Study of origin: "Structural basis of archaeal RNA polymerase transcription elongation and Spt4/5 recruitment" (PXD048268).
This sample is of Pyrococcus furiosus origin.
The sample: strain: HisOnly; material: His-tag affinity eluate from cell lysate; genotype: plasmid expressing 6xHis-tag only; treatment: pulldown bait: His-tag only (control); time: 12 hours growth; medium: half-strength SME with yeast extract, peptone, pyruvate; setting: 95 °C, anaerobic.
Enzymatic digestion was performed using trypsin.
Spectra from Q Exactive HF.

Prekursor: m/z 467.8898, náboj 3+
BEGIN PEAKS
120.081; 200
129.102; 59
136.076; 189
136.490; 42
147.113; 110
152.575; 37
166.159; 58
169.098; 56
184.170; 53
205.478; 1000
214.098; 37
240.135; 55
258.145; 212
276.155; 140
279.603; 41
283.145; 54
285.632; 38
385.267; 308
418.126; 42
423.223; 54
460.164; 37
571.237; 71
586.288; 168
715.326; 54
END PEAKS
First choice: KEESNVEYFEK
Confidence: 99%
Modified residues: none
Precursor error: +1.1 ppm
Explained intensity: 45%
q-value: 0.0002
Protein: Ferritin-like-encapsulin shell fusion protein (enc, Q8U1L4)
Species: Pyrococcus furiosus
Precursor neutral mass: 1400.648 Da
Residues the ladder does not order: K1-E2, E3-V6
Labelled peaks:
120.08 → imm F
129.10 → y1-H2O
136.08 → imm Y
147.11 → y1
240.14 → b2-H2O
258.15 → b2
276.16 → y2
285.63 → b5-H2O²⁺
423.22 → y3
460.16 → int EESN
571.24 → b5-NH3
586.29 → y4
715.33 → y5